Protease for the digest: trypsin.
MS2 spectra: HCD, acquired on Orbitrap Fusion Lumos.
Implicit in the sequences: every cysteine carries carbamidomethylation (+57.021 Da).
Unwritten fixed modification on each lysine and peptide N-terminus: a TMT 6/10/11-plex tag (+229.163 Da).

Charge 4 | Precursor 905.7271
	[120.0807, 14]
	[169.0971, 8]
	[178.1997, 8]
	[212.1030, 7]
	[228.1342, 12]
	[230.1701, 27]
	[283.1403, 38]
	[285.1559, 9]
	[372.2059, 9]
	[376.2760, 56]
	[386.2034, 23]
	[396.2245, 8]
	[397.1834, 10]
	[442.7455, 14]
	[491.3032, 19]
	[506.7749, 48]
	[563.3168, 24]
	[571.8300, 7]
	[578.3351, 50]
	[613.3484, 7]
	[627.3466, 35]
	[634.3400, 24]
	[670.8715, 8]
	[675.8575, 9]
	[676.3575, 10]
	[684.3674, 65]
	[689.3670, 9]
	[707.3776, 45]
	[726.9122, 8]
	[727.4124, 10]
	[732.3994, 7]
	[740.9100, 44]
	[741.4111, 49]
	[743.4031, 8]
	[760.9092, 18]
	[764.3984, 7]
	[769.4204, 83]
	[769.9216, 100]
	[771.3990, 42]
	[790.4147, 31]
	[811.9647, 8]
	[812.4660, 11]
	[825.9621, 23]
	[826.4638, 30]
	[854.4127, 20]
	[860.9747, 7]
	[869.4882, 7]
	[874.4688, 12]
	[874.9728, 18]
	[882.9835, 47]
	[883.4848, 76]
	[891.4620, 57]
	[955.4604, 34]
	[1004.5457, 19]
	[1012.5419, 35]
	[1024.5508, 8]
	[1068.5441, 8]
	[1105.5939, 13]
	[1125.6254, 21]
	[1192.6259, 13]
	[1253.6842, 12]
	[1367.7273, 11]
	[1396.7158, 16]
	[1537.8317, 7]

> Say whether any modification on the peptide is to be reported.
Yes, this peptide has oxidation on M24.

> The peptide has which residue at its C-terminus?
K, lysine.

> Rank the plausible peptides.
FQEHLQLQNLGINPANIGFSTLTM[+15.9949]ESDK (very strong)

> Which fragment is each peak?
120.0807 immonium F; 169.0971 int(PA); 212.1030 int(NP); 228.1342 int(NL); 230.1701 intact tag; 283.1403 int(NPA); 285.1559 int(NLG); 376.2760 y1; 386.2034 b4 2+; 396.2245 int(INPA); 397.1834 int(NPAN); 442.7455 b5 2+; 491.3032 y2; 506.7749 b6 2+; 563.3168 b7 2+; 578.3351 y3; 627.3466 b8 2+; 634.3400 b3; 675.8575 b9-NH3 2+; 676.3575 b9-NH3 2+ 13C; 684.3674 b9 2+; 689.3670 y4-H2O; 707.3776 y4; 732.3994 b10-NH3 2+; 740.9100 b10 2+; 741.4111 b10 2+ 13C; 743.4031 a4; 760.9092 b11-NH3 2+; 769.4204 b11 2+; 769.9216 b11 2+ 13C; 771.3990 b4; 790.4147 y5-CH4SO; 825.9621 b12 2+; 826.4638 b12 2+ 13C; 854.4127 y5; 874.4688 b13-NH3 2+; 874.9728 b13-NH3 2+ 13C; 882.9835 b13 2+; 883.4848 b13 2+ 13C; 891.4620 y6-CH4SO; 955.4604 y6; 1004.5457 y7-CH4SO; 1012.5419 b6; 1068.5441 y7; 1105.5939 y8-CH4SO; 1125.6254 b7; 1192.6259 y9-CH4SO; 1253.6842 b8; 1367.7273 b9; 1396.7158 y11-CH4SO; 1537.8317 b11

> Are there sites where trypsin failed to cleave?
Zero missed sites.

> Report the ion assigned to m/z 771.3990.
m/z 771.3990 corresponds to b4, i.e. the first 4 residues (FQEH), charge 1+.

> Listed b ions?
b3, b4, b5, b6, b7, b8, b9, b10, b11, b12 and b13.

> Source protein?
Clathrin heavy chain 1 (Cltc, Q68FD5), residues 9 to 36 (other genes whose proteins hold it: 1).